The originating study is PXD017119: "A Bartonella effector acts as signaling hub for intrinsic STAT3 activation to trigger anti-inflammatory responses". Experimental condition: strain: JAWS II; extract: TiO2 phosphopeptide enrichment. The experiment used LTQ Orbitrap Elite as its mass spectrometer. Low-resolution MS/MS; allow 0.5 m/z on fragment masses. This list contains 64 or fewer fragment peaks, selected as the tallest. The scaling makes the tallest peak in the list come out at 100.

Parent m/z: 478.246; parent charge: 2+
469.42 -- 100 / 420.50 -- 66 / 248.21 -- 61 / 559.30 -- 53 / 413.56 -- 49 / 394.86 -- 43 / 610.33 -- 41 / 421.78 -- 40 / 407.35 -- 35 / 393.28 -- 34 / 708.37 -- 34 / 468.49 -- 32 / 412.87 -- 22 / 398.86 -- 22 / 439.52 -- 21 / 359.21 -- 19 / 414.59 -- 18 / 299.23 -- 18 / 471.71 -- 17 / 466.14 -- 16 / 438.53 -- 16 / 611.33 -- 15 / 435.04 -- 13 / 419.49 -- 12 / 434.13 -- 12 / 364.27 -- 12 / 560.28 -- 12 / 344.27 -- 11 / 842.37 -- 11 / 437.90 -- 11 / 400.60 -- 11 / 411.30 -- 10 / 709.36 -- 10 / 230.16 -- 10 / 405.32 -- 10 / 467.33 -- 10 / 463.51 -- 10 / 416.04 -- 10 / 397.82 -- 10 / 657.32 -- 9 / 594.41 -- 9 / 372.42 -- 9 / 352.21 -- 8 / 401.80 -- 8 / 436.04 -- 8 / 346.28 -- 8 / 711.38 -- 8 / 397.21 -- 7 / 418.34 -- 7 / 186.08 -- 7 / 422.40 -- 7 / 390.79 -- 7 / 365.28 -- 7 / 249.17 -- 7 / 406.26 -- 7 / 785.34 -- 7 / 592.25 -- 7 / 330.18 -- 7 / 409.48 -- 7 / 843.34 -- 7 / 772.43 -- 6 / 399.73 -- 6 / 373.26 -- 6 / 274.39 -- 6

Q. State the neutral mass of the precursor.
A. It comes to 954.477 Da, via (m/z − 1.00728) × 2.

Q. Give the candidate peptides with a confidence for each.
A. LGKT[Phospho]VETK 99%

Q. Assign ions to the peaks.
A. 248.21 y2; 657.32 y5; 785.34 y6; 393.28 y6²⁺; 842.37 y7; 421.78 y7²⁺; 299.23 b3; 708.37 b6; 359.21 y3-H2O; 559.30 y5-H3PO4; 610.33 b6-H3PO4; 711.38 b7-H3PO4; 469.42 p-H2O²⁺; 560.28 y5-H3PO4 13C; 611.33 b6-H3PO4 13C; 709.36 b6 13C; 843.34 y7 13C

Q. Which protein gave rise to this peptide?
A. Bridging integrator 2 (Bin2, D3Z6Q9), residues 32 to 39.

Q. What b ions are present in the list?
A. b3 and b6.

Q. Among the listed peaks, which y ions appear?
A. y2, y5, y6 and y7.

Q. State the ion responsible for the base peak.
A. mz=469.42; ion=p-H2O²⁺; description=the whole peptide after loss of water